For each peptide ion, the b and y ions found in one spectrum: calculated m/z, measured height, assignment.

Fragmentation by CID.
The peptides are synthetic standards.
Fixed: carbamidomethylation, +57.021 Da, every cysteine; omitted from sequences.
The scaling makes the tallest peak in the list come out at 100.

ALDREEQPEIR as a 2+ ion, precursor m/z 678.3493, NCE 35
(1181.5797 20) b_10,
(1068.4956 51) b_9,
(939.4531 2) b_8,
(900.4421 18) y_7,
(842.4003 40) b_7,
(771.3995 13) y_6,
(714.3417 37) b_6,
(642.3569 31) y_5,
(591.2935 2) b_10²⁺,
(586.2888 13) y_9²⁺,
(585.2991 8) b_5,
(534.7515 3) b_9²⁺,
(528.7753 100) y_8²⁺,
(514.2984 31) y_4,
(470.2302 2) b_8²⁺,
(456.2565 8) b_4,
(300.1554 1) b_3,
(288.2030 26) y_2

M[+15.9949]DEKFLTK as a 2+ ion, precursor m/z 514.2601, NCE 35
(881.4073 100) b_7,
(880.4775 88) y_7,
(780.3597 77) b_6,
(765.4505 85) y_6,
(667.2756 19) b_5,
(636.4079 73) y_5,
(520.2072 8) b_4,
(508.3130 100) y_4,
(441.2073 31) b_7²⁺,
(440.7424 42) y_7²⁺,
(392.1122 54) b_3,
(390.6835 15) b_6²⁺,
(383.2289 58) y_6²⁺,
(361.2445 38) y_3,
(263.0696 50) b_2,
(248.1605 65) y_2,
(147.1128 19) y_1

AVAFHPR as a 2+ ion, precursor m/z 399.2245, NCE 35
(627.3362 77) y_5,
(623.3300 1) b_6,
(556.2991 26) y_4,
(526.2772 18) b_5,
(409.2306 24) y_3,
(389.2183 21) b_4,
(363.7059 12) y_6²⁺,
(314.1717 100) y_5²⁺,
(312.1686 1) b_6²⁺,
(278.6532 8) y_4²⁺,
(272.1717 29) y_2,
(263.6423 5) b_5²⁺,
(242.1499 12) b_3,
(175.1190 5) y_1,
(171.1128 20) b_2

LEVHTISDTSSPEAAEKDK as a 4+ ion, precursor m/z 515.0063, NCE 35
(895.4520 2) b_8,
(887.4469 4) y_8,
(790.3941 12) y_7,
(780.4250 3) b_7,
(739.3545 5) y_14²⁺,
(698.8332 2) b_13²⁺,
(693.3930 7) b_6,
(682.8124 78) y_13²⁺,
(661.3515 6) y_6,
(648.6446 21) y_18³⁺,
(639.2964 23) y_12²⁺,
(637.6375 4) b_18³⁺,
(634.3119 1) b_12²⁺,
(605.6304 100) y_17³⁺,
(590.3144 4) y_5,
(585.7855 2) b_11²⁺,
(581.7830 26) y_11²⁺,
(580.3090 7) b_5,
(572.6076 4) y_16³⁺,
(542.2695 1) b_10²⁺,
(531.2591 16) y_10²⁺,
(498.7535 9) b_9²⁺,
(493.2387 4) y_14³⁺,
(487.7431 11) y_9²⁺,
(479.2613 7) b_4,
(455.5440 4) y_13³⁺,
(448.2296 7) b_8²⁺,
(444.2271 31) y_8²⁺,
(426.5334 2) y_12³⁺,
(390.2347 6) y_3,
(388.1911 3) y_11³⁺,
(347.2001 9) b_6²⁺,
(331.1794 6) y_6²⁺,
(325.4978 3) y_9³⁺,
(290.6581 3) b_5²⁺,
(262.1397 2) y_2,
(243.1339 18) b_2,
(197.4430 2) y_5³⁺

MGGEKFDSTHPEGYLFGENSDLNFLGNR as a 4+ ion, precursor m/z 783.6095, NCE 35
(1337.0818 4) b_24²⁺,
(1206.5261 3) b_22²⁺,
(1149.9840 22) b_21²⁺,
(1092.4706 5) b_20²⁺,
(1090.4623 1) b_10,
(1048.9546 11) b_19²⁺,
(1035.5217 5) y_9,
(1000.7968 2) y_27³⁺,
(991.9331 34) b_18²⁺,
(986.4398 8) b_27³⁺,
(981.7897 4) y_26³⁺,
(972.9579 4) y_17²⁺,
(948.4897 12) y_8,
(929.4183 36) b_25³⁺,
(927.4118 15) b_17²⁺,
(908.4366 2) y_16²⁺,
(898.9011 44) b_16²⁺,
(891.7236 100) b_24³⁺,
(879.9259 4) y_15²⁺,
(877.0699 2) y_23³⁺,
(842.7008 20) b_23³⁺,
(833.4628 12) y_7,
(825.3669 27) b_15²⁺,
(804.6865 7) b_22³⁺,
(768.8248 5) b_14²⁺,
(766.9918 14) b_21³⁺,
(765.3236 3) b_7,
(760.6942 2) y_20³⁺,
(741.8522 2) y_13²⁺,
(728.6495 41) b_20³⁺,
(727.0116 1) y_19³⁺,
(720.3787 27) y_6,
(699.6388 4) b_19³⁺,
(668.3180 2) y_12²⁺,
(661.6245 3) b_18³⁺,
(658.7824 2) b_12²⁺,
(650.2966 3) b_6,
(606.3358 17) y_5,
(599.6031 6) b_16³⁺,
(575.2860 4) y_10²⁺,
(518.2645 2) y_9²⁺,
(503.2282 2) b_5,
(459.2674 20) y_4,
(417.2350 1) y_7²⁺,
(346.1833 18) y_3,
(289.1619 2) y_2

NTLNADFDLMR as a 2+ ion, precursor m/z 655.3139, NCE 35
(1135.5088 5) b_10,
(1094.5299 44) y_9,
(1004.4683 3) b_9,
(981.4459 100) y_8,
(891.3843 4) b_8,
(867.4029 45) y_7,
(796.3658 50) y_6,
(776.3574 3) b_7,
(681.3389 21) y_5,
(629.2889 14) b_6,
(598.2924 11) y_10²⁺,
(547.7686 17) y_9²⁺,
(534.2704 18) y_4,
(514.2620 14) b_5,
(491.2266 1) y_8²⁺,
(443.2249 10) b_4,
(419.2435 8) y_3,
(398.6866 1) y_6²⁺,
(329.1819 13) b_3,
(306.1594 9) y_2,
(216.0979 12) b_2

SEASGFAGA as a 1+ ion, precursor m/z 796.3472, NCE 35
(707.2995 38) b_8,
(650.2780 100) b_7,
(580.2725 37) y_7,
(579.2409 51) b_6,
(509.2354 24) y_6,
(432.1725 3) b_5,
(422.2034 5) y_5,
(365.1819 6) y_4,
(288.1190 5) b_3

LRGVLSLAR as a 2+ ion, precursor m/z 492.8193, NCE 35
(871.5472 1) y_8,
(810.5196 61) b_8,
(739.4825 28) b_7,
(715.4461 100) y_7,
(658.4246 9) y_6,
(626.3984 11) b_6,
(559.3562 22) y_5,
(539.3664 9) b_5,
(446.2722 21) y_4,
(436.2773 12) y_8²⁺,
(426.2823 5) b_4,
(405.7634 2) b_8²⁺,
(370.2449 2) b_7²⁺,
(359.2401 4) y_3,
(358.2267 1) y_7²⁺,
(327.2139 2) b_3,
(313.7029 1) b_6²⁺,
(270.1924 18) b_2,
(246.1561 7) y_2,
(175.1190 26) y_1

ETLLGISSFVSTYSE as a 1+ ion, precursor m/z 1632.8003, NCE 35
(1503.7577 5) y_14,
(1485.7472 60) b_14,
(1402.7101 21) y_13,
(1398.7151 83) b_13,
(1289.6260 33) y_12,
(1235.6519 22) b_12,
(1176.5419 53) y_11,
(1134.6041 26) b_11,
(1119.5204 9) y_10,
(1047.5721 100) b_10,
(1006.4364 29) y_9,
(948.5037 34) b_9,
(919.4044 19) y_8,
(832.3723 12) y_7,
(801.4352 9) b_8,
(714.4033 9) b_7,
(685.3039 16) y_6,
(627.3712 10) b_6,
(586.2355 5) y_5,
(514.2871 5) b_5